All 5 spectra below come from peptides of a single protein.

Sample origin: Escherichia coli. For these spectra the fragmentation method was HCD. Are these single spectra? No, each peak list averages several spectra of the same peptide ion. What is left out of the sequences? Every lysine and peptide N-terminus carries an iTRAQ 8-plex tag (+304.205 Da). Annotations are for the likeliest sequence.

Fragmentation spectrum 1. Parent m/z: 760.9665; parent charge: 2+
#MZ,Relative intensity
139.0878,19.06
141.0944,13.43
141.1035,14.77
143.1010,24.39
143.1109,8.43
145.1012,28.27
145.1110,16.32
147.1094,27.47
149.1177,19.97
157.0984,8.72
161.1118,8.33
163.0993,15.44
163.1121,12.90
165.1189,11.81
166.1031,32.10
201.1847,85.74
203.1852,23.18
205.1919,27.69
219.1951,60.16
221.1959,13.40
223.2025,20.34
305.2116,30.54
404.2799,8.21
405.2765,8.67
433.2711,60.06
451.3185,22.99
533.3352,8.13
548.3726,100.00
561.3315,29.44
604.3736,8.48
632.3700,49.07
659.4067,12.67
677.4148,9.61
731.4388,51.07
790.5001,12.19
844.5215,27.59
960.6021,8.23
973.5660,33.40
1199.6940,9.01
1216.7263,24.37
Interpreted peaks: cleaved tag = 305.21; a1 = 405.28; b1 = 433.27; y1 = 451.32; a2 = 533.34; y2 = 548.37; b2 = 561.33; a3 = 604.37; b3 = 632.37; y3-18 = 659.41; y3 = 677.41; b4 = 731.44; y4 = 790.50; b5 = 844.52; y6 = 960.60; b6 = 973.57
Match: QQAVIEPK (prob. 0.99)

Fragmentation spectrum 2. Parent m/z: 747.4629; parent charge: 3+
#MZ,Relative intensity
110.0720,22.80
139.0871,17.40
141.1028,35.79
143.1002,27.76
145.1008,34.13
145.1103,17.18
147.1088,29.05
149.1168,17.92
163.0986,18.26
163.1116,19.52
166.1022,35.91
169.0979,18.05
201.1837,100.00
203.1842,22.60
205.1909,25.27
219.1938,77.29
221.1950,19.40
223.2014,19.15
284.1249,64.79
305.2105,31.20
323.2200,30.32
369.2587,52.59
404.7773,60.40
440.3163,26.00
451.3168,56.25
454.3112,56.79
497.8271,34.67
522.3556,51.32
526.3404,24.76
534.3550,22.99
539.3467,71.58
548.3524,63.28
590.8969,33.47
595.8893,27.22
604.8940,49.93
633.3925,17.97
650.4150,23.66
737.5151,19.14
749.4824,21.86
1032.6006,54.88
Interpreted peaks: PA-28 internal = 141.10; PA internal = 169.10; PAD internal = 284.12; cleaved tag = 305.21; b1^2+ = 369.26; b2^2+ = 404.78; y1 = 451.32; b3^2+ = 454.31; b4^2+ = 497.83; y2 = 522.36; b5-18^2+ = 539.35; b5^2+ = 548.35; b6-18^2+ = 595.89; b6^2+ = 604.89; y3-17 = 633.39; y3 = 650.42; b1 = 737.52; y4 = 749.48; y7 = 1032.60
Match: KAVSTLPADVQAK (prob. 0.99)

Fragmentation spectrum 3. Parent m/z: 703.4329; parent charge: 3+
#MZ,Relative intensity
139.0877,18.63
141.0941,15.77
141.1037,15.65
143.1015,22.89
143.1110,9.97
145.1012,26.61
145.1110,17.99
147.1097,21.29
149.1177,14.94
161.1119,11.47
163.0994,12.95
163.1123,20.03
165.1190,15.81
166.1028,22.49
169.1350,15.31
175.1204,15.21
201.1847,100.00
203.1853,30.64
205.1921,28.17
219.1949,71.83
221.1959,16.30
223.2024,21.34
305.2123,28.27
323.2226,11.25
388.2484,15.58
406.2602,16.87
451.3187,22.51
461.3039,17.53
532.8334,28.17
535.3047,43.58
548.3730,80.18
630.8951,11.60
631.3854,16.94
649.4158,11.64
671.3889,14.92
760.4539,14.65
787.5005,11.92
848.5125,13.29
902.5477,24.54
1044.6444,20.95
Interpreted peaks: cleaved tag = 305.21; b1 = 406.26; y1 = 451.32; b4^2+ = 532.83; b2 = 535.30; y2 = 548.37; b6^2+ = 630.90; y3 = 649.42; y4-17 = 760.45; y9^2+ = 787.50; y5 = 848.51; y7 = 1044.64
Match: TEPKPVAQTPK (prob. 0.99)

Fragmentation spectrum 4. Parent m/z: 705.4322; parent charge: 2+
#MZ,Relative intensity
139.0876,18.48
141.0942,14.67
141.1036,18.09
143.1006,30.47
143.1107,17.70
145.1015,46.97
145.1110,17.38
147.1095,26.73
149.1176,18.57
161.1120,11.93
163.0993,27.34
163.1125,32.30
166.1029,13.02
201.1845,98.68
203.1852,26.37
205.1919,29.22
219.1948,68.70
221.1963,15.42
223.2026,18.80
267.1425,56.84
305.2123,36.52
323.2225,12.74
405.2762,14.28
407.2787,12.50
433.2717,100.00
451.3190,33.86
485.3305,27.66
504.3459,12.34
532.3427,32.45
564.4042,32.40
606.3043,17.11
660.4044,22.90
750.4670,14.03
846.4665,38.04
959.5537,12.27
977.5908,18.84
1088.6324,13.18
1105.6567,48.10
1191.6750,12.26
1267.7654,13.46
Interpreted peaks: cleaved tag = 305.21; a1 = 405.28; b1 = 433.27; y1 = 451.32; a2 = 504.35; b2 = 532.34; y2 = 564.40; b3 = 660.40; y4 = 750.47; b5 = 846.47; b6 = 959.55; y6 = 977.59
Match: QVQADLK (prob. 0.99)

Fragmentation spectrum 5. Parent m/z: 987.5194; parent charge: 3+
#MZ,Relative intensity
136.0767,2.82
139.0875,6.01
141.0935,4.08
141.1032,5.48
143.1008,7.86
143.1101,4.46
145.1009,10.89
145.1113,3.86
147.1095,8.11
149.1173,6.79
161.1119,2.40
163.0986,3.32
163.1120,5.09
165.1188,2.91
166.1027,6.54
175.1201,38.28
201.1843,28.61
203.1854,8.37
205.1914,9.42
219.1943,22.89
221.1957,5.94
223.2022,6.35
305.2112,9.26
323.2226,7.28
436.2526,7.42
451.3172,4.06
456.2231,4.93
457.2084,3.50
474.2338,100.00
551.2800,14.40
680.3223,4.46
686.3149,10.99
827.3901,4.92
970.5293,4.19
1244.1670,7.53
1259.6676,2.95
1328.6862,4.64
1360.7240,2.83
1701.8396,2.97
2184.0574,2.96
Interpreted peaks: y1 = 175.12; cleaved tag = 305.21; b1 = 436.25; y4-18 = 456.22; y4-17 = 457.21; y4 = 474.23; b2 = 551.28; b3 = 680.32; y6 = 686.31; b4 = 827.39; b13^2+ = 1244.17; b5 = 1259.67; y9 = 1360.72; y12 = 1701.84
Match: MDEFKPEDELKPDPSDR (prob. 0.99)

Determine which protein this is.
Cell division protein DamX (damX, P11557).

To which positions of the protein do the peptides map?
MDEFKPEDELKPDPSDR (1-17), QQAVIEPK (259-266), TEPKPVAQTPK (274-284), KAVSTLPADVQAK (401-413), QVQADLK (422-428).

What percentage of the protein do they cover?
Covered: 56 of 428 residues = 13%.